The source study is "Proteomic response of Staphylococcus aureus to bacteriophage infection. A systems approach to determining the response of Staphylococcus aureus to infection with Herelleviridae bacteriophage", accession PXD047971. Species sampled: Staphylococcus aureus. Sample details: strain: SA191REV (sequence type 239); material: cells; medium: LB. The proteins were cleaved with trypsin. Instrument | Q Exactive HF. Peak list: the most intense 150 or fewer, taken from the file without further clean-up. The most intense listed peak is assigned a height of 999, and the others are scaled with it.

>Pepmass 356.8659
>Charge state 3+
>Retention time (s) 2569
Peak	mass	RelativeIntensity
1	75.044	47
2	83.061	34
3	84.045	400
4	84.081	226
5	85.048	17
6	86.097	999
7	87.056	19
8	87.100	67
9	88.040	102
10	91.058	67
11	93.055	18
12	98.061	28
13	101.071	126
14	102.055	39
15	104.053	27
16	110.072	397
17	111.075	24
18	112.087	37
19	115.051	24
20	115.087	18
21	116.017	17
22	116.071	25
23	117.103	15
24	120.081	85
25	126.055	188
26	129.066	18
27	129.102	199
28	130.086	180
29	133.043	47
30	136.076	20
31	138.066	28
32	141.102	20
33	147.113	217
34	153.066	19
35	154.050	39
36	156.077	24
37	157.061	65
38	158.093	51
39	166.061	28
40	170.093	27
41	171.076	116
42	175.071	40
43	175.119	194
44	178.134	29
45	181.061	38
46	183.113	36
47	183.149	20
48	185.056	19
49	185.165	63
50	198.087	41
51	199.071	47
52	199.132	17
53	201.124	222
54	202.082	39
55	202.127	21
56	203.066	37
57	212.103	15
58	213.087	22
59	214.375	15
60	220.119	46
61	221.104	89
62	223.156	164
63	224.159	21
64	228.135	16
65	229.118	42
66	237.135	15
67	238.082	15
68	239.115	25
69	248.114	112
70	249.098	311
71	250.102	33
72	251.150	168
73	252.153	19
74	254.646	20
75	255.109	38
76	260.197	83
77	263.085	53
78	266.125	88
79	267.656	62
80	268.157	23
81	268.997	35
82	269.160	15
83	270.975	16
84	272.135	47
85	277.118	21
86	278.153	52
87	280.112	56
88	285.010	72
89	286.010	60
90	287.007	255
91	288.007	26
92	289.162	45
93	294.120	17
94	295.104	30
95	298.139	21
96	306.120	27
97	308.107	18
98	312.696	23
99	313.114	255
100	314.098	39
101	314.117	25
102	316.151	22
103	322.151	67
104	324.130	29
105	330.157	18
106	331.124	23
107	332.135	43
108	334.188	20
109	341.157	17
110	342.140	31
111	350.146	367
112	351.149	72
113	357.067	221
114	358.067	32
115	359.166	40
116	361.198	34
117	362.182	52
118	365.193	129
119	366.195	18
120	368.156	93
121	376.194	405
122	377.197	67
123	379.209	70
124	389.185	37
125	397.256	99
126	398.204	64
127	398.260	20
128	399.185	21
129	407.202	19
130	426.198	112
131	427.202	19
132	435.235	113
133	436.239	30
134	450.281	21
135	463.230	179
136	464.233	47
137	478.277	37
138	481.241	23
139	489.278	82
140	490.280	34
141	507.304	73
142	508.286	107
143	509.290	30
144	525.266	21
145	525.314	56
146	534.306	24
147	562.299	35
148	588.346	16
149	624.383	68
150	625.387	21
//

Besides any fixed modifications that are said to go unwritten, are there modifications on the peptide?
None to report.

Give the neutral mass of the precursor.
1067.576 Da. Working: subtract the proton mass 1.00728 from the m/z, then multiply by 3.

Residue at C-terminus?
That is arginine (R).

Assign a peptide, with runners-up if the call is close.
ETHLVISNR
Certainty: 95%

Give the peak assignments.
84.045: imm(E-H2O); 85.048: imm(E-H2O) 13C; 86.097: imm(L/I); 87.056: imm(N); 87.100: imm(L/I) 13C; 102.055: a1; 110.072: imm(H); 111.075: imm(H) 13C; 112.087: imm(R-NH3); 158.093: y1-NH3; 175.119: y1; 213.087: b2-H2O; 272.135: y2-NH3; 289.162: y2; 350.146: b3-H2O; 351.149: b3-H2O 13C; 359.166: y3-NH3; 368.156: b3; 376.194: y3; 377.197: y3 13C; 463.230: b4-H2O; 464.233: b4-H2O 13C; 481.241: b4; 489.278: y4; 490.280: y4 13C; 562.299: b5-H2O; 588.346: y5
Apparently also in the isolation window: QSDLVQHIK, 3+, precursor 356.53. Ions: 147.113: y1; 260.197: y2; 331.124: b3; 397.256: y3; 525.314: y4; 624.383: y5